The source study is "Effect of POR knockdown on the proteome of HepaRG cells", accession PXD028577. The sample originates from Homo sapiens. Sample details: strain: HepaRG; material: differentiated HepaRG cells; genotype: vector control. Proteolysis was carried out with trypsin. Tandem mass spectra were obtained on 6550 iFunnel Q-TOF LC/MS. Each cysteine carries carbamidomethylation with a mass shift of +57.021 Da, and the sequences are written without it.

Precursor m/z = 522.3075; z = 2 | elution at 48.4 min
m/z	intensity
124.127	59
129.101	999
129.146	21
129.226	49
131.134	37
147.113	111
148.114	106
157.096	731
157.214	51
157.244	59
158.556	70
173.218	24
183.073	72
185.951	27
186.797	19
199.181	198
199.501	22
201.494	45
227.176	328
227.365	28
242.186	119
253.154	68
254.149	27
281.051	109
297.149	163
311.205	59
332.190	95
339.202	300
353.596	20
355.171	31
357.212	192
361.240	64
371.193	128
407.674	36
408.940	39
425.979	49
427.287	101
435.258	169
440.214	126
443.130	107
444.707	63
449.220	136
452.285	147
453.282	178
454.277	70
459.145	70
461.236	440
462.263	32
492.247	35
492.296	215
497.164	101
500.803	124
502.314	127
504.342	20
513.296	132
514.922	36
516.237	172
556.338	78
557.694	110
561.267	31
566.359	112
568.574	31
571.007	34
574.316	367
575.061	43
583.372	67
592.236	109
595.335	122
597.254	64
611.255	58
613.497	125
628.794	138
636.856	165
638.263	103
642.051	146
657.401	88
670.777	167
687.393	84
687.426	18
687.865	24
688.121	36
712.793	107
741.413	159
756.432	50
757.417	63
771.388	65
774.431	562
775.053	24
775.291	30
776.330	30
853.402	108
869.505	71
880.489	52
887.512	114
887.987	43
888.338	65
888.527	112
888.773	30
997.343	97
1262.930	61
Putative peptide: [Carbamyl]-ILSLLEGQK
How sure: 90%
Mods: carbamylation on the N-terminus
Molecular formula: C46H82N12O15
Bond coverage: 7 of 8
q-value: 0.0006
Source protein: Aldehyde dehydrogenase family 3 member A2 (ALDH3A2, P51648)
Location: 291-299
Neutral mass: 1042.600 Da
Identified fragments: 129.101 a1 | 147.113 y1 | 157.096 b1 | 199.181 LL-CO internal | 227.176 LL internal | 242.186 a2 | 332.190 y3 | 339.202 b3-H2O | 357.212 b3 | 427.287 LSLL internal | 435.258 y8-H2O++ | 452.285 b4-H2O | 461.236 y4 | 513.296 parent-H2O++ | 574.316 y5 | 583.372 b5 | 687.393 y6 | 756.432 y7-H2O | 757.417 y7-NH3 | 774.431 y7 | 869.505 y8-H2O | 887.512 y8